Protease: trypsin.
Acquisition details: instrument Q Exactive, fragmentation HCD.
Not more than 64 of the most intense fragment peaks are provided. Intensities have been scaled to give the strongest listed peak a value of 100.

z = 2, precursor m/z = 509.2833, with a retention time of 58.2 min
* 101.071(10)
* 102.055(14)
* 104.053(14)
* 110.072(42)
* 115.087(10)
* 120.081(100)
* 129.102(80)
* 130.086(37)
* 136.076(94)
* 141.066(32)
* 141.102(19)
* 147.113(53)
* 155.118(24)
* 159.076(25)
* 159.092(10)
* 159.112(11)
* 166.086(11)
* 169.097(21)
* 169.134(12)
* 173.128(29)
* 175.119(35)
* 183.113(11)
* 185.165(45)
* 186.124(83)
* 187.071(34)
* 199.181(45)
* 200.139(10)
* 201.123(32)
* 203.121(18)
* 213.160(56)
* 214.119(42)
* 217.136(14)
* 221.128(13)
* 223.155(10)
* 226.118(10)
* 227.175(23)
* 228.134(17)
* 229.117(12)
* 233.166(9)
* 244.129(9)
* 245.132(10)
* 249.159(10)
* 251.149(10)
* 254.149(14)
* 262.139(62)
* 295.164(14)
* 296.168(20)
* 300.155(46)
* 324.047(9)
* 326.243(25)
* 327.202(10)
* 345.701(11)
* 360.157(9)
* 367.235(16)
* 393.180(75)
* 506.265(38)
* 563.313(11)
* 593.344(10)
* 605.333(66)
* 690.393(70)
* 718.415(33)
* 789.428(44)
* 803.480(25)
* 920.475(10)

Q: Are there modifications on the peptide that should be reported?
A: No reportable modification.

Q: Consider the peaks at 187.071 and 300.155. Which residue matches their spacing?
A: For a gap of 113.084, the match is leucine or isoleucine (L/I), with residue mass 113.084.

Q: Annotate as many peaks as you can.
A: y1 (147.113), y2 (262.139), y3 (393.180), y4 (506.265), y5 (605.333), y6 (718.415), b2 (187.071), b3 (300.155), y1-H2O (129.102), y1-NH3 (130.086), y2-H2O (244.129), a2 (159.076), internal-LIV (326.243), internal-IMD (360.157), M immonium (104.053)

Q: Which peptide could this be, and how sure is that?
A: ADLIVIMDK
Match confidence: probable